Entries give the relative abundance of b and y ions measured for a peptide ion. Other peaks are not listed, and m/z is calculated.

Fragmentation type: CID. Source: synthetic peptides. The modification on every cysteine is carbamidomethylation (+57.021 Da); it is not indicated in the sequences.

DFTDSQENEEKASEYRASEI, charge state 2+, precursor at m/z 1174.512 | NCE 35
566.209;2 = b5
575.315;8 = y5
694.268;3 = b6
738.378;41 = y6
763.360;4 = y13(2+)
805.826;8 = b14(2+)
823.310;9 = b7
827.881;2 = y14(2+)
867.421;18 = y7
891.911;4 = y15(2+)
935.427;100 = y16(2+)
937.353;6 = b8
954.453;56 = y8
965.409;10 = b16(2+)
992.940;17 = y17(2+)
1000.927;8 = b17(2+)
1025.490;59 = y9
1043.464;21 = y18(2+)
1044.443;10 = b18(2+)
1066.396;8 = b9
1108.964;38 = b19(2+)
1116.998;87 = y19(2+)
1153.585;31 = y10

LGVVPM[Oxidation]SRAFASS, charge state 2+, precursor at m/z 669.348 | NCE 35
270.181;15 = b3
369.250;14 = b4
411.187;1 = y4
482.225;2 = y5
485.227;20 = y9(2+)
534.761;13 = y10(2+)
537.792;8 = b10(2+)
573.310;31 = b11(2+)
584.295;1 = y11(2+)
613.338;3 = b6
616.826;22 = b12(2+)
638.326;2 = y6
725.358;2 = y7
856.471;2 = b8
872.393;2 = y8
927.508;5 = b9
969.446;100 = y9
1068.514;6 = y10
1074.576;10 = b10
1145.614;5 = b11

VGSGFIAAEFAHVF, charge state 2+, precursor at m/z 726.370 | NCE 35
265.155;3 = y2
402.214;16 = y3
448.219;12 = b5
473.251;9 = y4
502.764;1 = y9(2+)
561.303;18 = b6
576.298;2 = y10(2+)
594.296;42 = b12(2+)
604.809;6 = y11(2+)
620.319;35 = y5
632.340;13 = b7
643.830;51 = b13(2+)
648.325;3 = y12(2+)
676.835;4 = y13(2+)
703.377;12 = b8
749.362;24 = y6
820.399;53 = y7
832.420;15 = b9
891.436;100 = y8
979.488;8 = b10
1004.520;56 = y9
1050.526;10 = b11
1151.588;8 = y10
1187.584;11 = b12
1208.610;5 = y11
1295.642;2 = y12
1352.663;1 = y13

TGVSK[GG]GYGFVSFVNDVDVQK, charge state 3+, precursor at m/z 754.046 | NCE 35
258.145;7 = b3
275.171;7 = y2
345.177;5 = b4
374.240;9 = y3
409.206;2 = y7(2+)
458.740;7 = y8(2+)
489.267;42 = y4
506.248;5 = b9(2+)
532.275;18 = y9(2+)
555.783;18 = b10(2+)
575.791;11 = y10(2+)
587.315;14 = b5
588.335;22 = y5
599.299;14 = b11(2+)
625.325;10 = y11(2+)
644.336;5 = b6
672.833;30 = b12(2+)
698.859;4 = y12(2+)
703.362;25 = y6
722.367;27 = b13(2+)
727.370;5 = y13(2+)
779.388;12 = b14(2+)
807.400;15 = b7
808.901;7 = y14(2+)
817.405;100 = y7
837.412;28 = y15(2+)
864.421;8 = b8
886.436;26 = b16(2+)
916.473;58 = y8
943.950;24 = b17(2+)
958.481;6 = y16(2+)
993.484;26 = b18(2+)
1001.997;8 = y17(2+)
1011.489;17 = b9
1051.531;3 = y18(2+)
1057.513;34 = b19(2+)
1063.542;24 = y9
1110.558;23 = b10
1150.574;31 = y10
1197.590;6 = b11
1249.642;2 = y11
1344.658;4 = b12
1443.727;1 = b13

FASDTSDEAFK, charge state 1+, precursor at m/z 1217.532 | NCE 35
365.218;2 = y3
421.172;2 = b4
494.261;31 = y4
522.219;8 = b5
609.288;9 = y5
696.320;17 = y6
724.278;9 = b7
797.368;100 = y7
853.321;26 = b8
912.395;13 = y8
924.358;31 = b9
999.427;50 = y9
1070.464;4 = y10
1071.427;27 = b10

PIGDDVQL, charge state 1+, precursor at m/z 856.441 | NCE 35
260.160;4 = y2
268.166;2 = b3
359.229;11 = y3
383.193;81 = b4
474.256;1 = y4
498.219;81 = b5
597.288;73 = b6
646.304;10 = y6
725.346;100 = b7
759.388;5 = y7

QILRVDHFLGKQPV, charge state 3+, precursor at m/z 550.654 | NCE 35
215.139;49 = y2
242.150;3 = b2
343.198;6 = y3
363.219;3 = b6(2+)
394.737;10 = y7(2+)
431.748;49 = b7(2+)
463.266;33 = y8(2+)
471.293;4 = y4
505.283;46 = b8(2+)
511.335;19 = b4
520.780;6 = y9(2+)
528.314;63 = y5
561.825;25 = b9(2+)
590.335;13 = b10(2+)
610.404;3 = b5
641.398;55 = y6
648.365;3 = y11(2+)
654.383;37 = b11(2+)
704.907;30 = y12(2+)
718.412;100 = b12(2+)
725.430;24 = b6
761.449;3 = y13(2+)
766.938;9 = b13(2+)
788.466;21 = y7
862.489;19 = b7
925.525;7 = y8

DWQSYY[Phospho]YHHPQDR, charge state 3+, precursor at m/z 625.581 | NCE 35
258.132;2 = y4(2+)
302.114;14 = b2
326.662;2 = y5(2+)
395.191;2 = y6(2+)
418.204;1 = y3
430.172;5 = b3
476.723;4 = y7(2+)
515.257;9 = y4
517.204;6 = b4
598.238;61 = y8(2+)
612.213;5 = b8(2+)
652.316;3 = y5
680.267;19 = b5
723.285;100 = y10(2+)
729.269;1 = b10(2+)
787.315;42 = y11(2+)
789.375;3 = y6
793.298;2 = b11(2+)
850.812;11 = b12(2+)
880.354;1 = y12(2+)
952.438;2 = y7
1086.360;2 = b7

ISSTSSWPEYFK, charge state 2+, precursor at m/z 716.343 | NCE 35
294.181;8 = y2
389.203;2 = b4
457.245;8 = y3
476.235;3 = b5
563.267;6 = b6
572.769;1 = y9(2+)
586.287;4 = y4
616.285;15 = y10(2+)
659.801;8 = y11(2+)
683.340;100 = y5
749.346;11 = b7
869.419;37 = y6
956.451;37 = y7
975.442;4 = b9
1043.483;28 = y8
1138.505;9 = b10
1144.531;10 = y9
1231.563;27 = y10
1285.573;5 = b11
1318.595;7 = y11

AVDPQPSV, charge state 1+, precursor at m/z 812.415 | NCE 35
286.140;2 = b3
302.171;32 = y3
383.193;8 = b4
430.230;4 = y4
511.251;67 = b5
527.282;100 = y5
608.304;6 = b6
642.309;41 = y6
695.336;32 = b7